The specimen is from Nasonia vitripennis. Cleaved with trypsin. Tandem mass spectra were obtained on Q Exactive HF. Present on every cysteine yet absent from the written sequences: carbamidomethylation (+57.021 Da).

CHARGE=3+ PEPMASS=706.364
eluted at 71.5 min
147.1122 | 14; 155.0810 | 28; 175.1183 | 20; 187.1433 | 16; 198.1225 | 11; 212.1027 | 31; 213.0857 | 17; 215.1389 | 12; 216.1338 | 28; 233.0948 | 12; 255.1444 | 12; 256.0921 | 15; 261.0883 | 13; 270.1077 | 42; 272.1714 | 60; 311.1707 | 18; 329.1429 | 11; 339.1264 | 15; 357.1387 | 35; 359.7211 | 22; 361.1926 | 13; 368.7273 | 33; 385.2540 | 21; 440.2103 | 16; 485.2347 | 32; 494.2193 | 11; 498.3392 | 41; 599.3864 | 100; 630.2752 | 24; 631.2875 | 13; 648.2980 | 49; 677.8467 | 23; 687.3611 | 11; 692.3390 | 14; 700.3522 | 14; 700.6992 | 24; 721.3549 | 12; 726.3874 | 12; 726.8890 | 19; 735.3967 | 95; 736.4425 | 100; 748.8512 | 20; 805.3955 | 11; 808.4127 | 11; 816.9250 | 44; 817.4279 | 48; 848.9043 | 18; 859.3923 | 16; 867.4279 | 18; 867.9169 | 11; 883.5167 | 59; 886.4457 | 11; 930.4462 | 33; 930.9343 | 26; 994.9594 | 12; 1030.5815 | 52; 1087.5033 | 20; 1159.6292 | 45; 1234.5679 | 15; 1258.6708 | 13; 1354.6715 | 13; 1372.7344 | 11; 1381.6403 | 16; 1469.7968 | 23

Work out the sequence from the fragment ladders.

The precursor appears at m/z 706.364 with charge 3+; its neutral mass is 2116.070 Da.

The y series is read from the C-terminus and starts from water plus a proton (19.018):
y1 175.1183: +156.1005 = R
y2 272.1714: +97.0531 = P
y3 385.2540: +113.0826 = L/I
y4 498.3392: +113.0852 = L/I
y5 599.3864: +101.0472 = T
y6 736.4425: +137.0561 = H
y7 883.5167: +147.0742 = F
y8 1030.5815: +147.0648 = F
y9 1159.6292: +129.0477 = E
y11 1372.7344: +213.1052 = a gap that may be G + R, or N + V (this step gives no order)
y12 1469.7968: +97.0624 = P
Gap between the last y ion and the whole peptide (MH+): 647.28 = residues left unassigned

With a proton (1.007) as the starting point, the b ladder from the N-terminus reads:
b2 155.0810: +154.0737 = a gap that may be G + P (this step gives no order)
b3 270.1077: +115.0267 = D
b4 357.1387: +87.0310 = S
b5 485.2347: +128.0960 = K
b6 648.2980: +163.0633 = Y
b8 859.3923: +211.0943 = a gap that may be N + P (this step gives no order)
b10 1087.5033: +228.1110 = a gap that may be D + L/I, or E + V, or M + P (this step gives no order)
b11 1234.5679: +147.0646 = F
b12 1381.6403: +147.0724 = F

The complement of y 1372.7344 lies 114.04 from b 859.3923: N
The complement of y 1159.6292 lies 99.06 from b 859.3923: V

These steps get as far as [154.0737]DSKYPNVEFFHTLLPR, leaving the gaps open. L is written for L/I.

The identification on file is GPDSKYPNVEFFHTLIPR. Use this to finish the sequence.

The gap of 154.0737 is GP, calculated 154.074.
The whole peptide comes to 2116.074 Da, against 2116.070 measured.

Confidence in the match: 0.98
Peak annotations:
* 599.39 = y5
* 736.44 = y6
* 735.40 = y12^2
* 272.17 = y2
* 883.52 = y7
* 1030.58 = y8
* 648.30 = b6
* 817.43 = y13^2 13C
* 1159.63 = y9
* 816.93 = y13^2
* 270.11 = b3
* 498.34 = y4
* 357.14 = b4
* 368.73 = y6^2
* 485.23 = b5
* 212.10 = PN internal
* 216.13 = SK internal
* 155.08 = b2
* 1469.80 = y12
* 359.72 = y6-H2O^2
* 385.25 = y3
* 175.12 = y1
* 1087.50 = b10
* 726.89 = y12-NH3^2
* 311.17 = PNV internal
* 213.09 = PD internal
* 859.39 = b8
* 1381.64 = b12
* 187.14 = TL-CO internal
* 440.21 = PNVE internal
* 339.13 = b4-H2O
* 1234.57 = b11
* 726.39 = y12-H2O^2
* 215.14 = TL internal
* 255.14 = y2-NH3
* 808.41 = y13-NH3^2
* 1372.73 = y11
* 329.14 = a4
* 198.12 = SK-H2O internal
* 687.36 = y17^3